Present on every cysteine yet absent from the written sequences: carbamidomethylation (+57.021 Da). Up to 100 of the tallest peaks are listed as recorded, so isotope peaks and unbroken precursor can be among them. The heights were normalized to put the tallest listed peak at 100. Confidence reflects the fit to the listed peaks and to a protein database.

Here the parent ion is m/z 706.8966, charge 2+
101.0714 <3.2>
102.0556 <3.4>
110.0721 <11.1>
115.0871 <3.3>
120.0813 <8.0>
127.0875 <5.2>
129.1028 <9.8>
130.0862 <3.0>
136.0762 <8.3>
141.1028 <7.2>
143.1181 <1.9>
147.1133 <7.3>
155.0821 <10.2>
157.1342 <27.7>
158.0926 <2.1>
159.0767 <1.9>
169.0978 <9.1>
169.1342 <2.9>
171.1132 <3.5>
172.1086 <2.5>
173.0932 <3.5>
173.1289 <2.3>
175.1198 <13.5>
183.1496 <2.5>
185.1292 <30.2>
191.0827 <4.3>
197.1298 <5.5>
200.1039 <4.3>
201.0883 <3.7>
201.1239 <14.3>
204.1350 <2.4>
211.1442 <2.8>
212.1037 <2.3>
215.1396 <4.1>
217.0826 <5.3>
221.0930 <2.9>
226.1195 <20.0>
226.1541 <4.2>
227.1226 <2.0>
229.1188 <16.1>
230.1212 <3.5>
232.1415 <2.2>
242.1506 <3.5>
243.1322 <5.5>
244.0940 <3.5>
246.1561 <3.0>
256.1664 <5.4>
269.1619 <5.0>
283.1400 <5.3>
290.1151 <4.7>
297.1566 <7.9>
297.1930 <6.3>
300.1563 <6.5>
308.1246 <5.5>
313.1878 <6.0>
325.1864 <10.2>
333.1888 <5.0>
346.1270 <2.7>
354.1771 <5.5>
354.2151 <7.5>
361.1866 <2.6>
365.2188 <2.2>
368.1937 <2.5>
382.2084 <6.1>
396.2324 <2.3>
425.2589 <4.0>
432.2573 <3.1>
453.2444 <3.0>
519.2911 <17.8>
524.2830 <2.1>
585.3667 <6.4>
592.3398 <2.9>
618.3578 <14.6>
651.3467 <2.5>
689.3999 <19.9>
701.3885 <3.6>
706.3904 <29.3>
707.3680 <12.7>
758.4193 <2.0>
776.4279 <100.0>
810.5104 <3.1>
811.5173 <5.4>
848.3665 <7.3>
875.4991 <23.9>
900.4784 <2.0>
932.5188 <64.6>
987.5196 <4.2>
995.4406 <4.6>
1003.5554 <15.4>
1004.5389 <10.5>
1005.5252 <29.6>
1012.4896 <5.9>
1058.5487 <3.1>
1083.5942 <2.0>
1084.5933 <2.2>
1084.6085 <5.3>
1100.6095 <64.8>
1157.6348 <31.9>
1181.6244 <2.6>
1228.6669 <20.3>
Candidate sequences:
* ALAGPAGVSAVSVSAR | 0.99
Chemical formula: C60H105N19O20; Theoretical neutral mass: 1411.7783 Da; Mass error: +0.2 ppm; Intensity explained: 60%; Protein match: Soluble hydrogenase 42 kDa subunit (SRIMR7_19485, A0ABY3Z7C0); Location: 180-195; Species: Streptomyces rimosus; Neutral mass: 1411.779 Da; Order not shown by the fragments: A1-L2
Fragment ions:
  175.12 y1
  246.16 y2
  333.19 y3
  432.26 y4
  519.29 y5
  618.36 y6
  689.40 y7
  776.43 y8
  875.50 y9
  932.52 y10
  1003.56 y11
  1100.61 y12
  1157.63 y13
  1228.67 y14
  185.13 b2
  256.17 b3
  313.19 b4
  158.09 y1-17
  758.42 y8-18
  157.13 a2
  127.09 internal GP-28
  141.10 internal PA-28
  143.12 internal AV-28
  155.08 internal GP
  159.08 internal SA
  169.10 internal PA
  171.11 internal AV
  226.12 internal AGP
  242.15 internal LAG
  283.14 internal GPAG
  297.16 internal AGPA
  325.19 internal PAGV
  227.12 internal AGP 13C

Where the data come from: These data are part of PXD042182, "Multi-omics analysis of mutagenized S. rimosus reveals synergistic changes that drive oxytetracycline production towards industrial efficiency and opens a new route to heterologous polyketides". Organism of origin: Streptomyces rimosus subsp. rimosus. The proteins had been digested by trypsin. Measured on Q Exactive HF. Charge deconvolution was applied to those fragments whose charge was readable.